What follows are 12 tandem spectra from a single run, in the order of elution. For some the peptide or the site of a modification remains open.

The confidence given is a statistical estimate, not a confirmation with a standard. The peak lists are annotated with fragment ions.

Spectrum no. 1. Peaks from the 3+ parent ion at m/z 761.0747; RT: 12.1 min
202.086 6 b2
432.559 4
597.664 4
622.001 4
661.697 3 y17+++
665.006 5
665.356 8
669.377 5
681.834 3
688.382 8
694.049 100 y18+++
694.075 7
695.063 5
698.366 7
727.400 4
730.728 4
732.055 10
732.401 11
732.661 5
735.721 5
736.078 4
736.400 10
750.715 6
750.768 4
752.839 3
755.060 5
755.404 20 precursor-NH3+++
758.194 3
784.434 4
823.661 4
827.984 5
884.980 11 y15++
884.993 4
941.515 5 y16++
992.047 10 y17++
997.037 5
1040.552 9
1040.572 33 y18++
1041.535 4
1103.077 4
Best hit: SNPTLNEYHTRAKTHLKTLG, low
Observed mass: 2280.202 Da

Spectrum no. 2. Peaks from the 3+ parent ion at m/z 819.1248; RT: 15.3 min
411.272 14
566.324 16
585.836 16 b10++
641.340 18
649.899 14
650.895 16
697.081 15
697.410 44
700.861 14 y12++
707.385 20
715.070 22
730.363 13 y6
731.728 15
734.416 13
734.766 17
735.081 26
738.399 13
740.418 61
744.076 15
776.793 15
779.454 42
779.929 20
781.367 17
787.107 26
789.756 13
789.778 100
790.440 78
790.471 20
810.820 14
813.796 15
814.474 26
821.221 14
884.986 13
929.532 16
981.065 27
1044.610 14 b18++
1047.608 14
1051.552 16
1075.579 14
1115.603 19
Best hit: VKQMIKAQKDKEKAVYAKMFA, low
Observed mass: 2454.353 Da

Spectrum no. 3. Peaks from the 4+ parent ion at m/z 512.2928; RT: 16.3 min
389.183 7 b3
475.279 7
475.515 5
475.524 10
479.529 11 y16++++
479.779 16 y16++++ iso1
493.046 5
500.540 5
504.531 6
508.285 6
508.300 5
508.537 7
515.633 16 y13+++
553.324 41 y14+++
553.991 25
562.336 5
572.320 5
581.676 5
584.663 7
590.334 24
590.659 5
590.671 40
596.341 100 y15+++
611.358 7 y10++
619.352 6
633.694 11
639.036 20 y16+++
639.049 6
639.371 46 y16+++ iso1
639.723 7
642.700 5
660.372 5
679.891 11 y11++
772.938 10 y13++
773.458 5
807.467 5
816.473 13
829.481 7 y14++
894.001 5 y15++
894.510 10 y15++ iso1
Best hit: MKELSVHVRQQTRALLH, high
Mods: none
Elemental formula: C88H152N30O24S
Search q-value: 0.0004
Observed mass: 2045.142 Da

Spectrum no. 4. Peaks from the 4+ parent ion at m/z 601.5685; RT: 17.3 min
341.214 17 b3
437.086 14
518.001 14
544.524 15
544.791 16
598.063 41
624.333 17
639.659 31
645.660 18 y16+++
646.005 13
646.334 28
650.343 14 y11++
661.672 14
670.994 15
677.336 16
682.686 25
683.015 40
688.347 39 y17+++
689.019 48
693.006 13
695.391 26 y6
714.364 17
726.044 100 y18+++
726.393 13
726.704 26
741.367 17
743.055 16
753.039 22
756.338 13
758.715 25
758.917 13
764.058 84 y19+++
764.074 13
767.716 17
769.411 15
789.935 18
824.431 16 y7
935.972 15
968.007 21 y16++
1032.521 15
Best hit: LNLQEYQSKKLM[Oxidation]SEHGVRVQ, high
Mods: oxidation on M12
Elemental formula: C103H171N31O33S
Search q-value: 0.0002
Observed mass: 2402.245 Da

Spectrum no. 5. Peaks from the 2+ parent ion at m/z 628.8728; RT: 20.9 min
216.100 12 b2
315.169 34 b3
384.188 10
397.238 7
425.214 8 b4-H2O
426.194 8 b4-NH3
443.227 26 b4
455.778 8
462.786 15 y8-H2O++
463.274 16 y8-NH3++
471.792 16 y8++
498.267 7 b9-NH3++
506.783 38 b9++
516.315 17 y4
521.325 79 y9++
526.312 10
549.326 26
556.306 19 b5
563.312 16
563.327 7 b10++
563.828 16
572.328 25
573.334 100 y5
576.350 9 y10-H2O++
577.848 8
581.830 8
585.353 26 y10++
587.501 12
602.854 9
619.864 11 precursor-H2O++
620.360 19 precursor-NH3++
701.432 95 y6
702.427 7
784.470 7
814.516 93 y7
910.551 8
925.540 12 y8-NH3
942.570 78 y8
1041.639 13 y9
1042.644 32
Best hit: SQVQLKGRDLL, very high
Mods: none
Elemental formula: C54H97N17O17
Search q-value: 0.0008
Observed mass: 1255.731 Da

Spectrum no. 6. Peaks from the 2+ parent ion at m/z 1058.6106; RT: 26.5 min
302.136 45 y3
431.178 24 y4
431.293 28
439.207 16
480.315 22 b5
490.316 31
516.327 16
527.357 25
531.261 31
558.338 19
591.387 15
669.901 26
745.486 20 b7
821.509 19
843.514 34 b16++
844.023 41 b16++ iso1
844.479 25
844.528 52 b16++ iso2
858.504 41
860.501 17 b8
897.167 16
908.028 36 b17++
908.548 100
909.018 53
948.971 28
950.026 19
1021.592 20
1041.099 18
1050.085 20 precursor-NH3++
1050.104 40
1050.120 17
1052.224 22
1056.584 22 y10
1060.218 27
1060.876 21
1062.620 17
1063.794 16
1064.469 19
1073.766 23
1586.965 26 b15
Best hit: VPALVHKDTVVKSVIVEPEG, high
Mods: none
Elemental formula: C96H162N24O29
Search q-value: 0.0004
Observed mass: 2115.207 Da

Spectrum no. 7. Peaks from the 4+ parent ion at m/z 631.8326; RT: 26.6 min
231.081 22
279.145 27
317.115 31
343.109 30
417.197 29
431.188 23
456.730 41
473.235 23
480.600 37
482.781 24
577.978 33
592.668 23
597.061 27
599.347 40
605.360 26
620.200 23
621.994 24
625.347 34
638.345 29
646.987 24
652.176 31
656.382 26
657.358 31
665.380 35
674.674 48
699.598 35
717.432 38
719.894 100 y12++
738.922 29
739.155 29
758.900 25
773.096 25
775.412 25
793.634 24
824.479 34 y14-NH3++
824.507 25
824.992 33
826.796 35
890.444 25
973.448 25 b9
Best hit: SPSKESDELIFFVNGKKVTERN, low
Observed mass: 2523.301 Da

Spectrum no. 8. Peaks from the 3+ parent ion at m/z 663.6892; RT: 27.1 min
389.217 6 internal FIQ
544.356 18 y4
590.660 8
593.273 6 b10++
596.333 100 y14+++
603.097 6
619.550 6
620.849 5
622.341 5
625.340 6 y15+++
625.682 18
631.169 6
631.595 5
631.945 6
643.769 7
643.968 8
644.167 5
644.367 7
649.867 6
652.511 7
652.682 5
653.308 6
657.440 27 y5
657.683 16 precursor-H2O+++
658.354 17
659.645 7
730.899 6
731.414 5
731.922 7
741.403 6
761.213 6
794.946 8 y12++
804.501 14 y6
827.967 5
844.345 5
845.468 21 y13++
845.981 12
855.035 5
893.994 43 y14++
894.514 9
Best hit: DSPTQEREELFIQKLR, high
Mods: none
Elemental formula: C86H141N25O29
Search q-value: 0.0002
Observed mass: 1988.046 Da

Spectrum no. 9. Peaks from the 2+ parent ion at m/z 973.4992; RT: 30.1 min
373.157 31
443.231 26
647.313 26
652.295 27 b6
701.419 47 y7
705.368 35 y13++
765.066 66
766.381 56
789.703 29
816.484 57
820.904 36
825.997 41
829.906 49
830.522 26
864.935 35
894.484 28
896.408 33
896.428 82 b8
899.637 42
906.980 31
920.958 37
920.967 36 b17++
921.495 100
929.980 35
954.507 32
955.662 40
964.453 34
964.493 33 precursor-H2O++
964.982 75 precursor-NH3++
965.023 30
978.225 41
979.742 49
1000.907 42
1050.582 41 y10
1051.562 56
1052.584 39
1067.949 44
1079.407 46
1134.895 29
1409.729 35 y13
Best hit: GTSYKDLMPHDLARAALS, high
Mods: none
Elemental formula: C84H136N24O27S
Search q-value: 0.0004
Observed mass: 1944.984 Da

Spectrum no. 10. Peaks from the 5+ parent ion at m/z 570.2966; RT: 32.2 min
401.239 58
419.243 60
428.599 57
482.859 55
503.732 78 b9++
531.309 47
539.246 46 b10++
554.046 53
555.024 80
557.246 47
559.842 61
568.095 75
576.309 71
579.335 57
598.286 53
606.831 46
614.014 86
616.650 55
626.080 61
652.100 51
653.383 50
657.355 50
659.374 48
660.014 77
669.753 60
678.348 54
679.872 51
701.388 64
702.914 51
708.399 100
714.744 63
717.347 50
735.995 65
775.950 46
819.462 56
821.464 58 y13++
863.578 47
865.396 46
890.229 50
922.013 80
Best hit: HSPPENSKEAEILEVLRHPKDWVH, low
Observed mass: 2846.447 Da

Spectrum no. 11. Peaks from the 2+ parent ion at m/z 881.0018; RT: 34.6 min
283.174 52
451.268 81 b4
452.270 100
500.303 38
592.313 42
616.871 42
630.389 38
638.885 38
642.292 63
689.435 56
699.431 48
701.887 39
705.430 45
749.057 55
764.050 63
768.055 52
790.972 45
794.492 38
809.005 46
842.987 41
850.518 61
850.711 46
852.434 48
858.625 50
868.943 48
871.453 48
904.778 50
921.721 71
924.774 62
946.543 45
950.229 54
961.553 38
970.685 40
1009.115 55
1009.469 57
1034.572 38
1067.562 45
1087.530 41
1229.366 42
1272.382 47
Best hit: HSLLPPVVDTTQGKVLG, low
Observed mass: 1759.989 Da

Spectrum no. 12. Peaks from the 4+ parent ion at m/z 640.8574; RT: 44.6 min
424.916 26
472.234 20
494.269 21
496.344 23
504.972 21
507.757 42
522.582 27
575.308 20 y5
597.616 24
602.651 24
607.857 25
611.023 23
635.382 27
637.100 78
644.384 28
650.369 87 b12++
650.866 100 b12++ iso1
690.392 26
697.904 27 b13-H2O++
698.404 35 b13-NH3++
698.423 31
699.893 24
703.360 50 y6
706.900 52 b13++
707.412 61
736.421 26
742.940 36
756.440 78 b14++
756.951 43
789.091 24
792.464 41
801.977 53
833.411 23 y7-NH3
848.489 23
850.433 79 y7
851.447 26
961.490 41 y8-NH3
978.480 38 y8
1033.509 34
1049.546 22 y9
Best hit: SKNIKASEQILSLVAQFQNNSKL, high
Mods: none
Elemental formula: C112H190N32O36
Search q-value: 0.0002
Observed mass: 2559.400 Da

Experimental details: Source species: Mus musculus. Sample details: material: liver; extract: endogenous peptide extract. Protease treatment was omitted before the peptides were measured. The peptides were measured on timsTOF HT.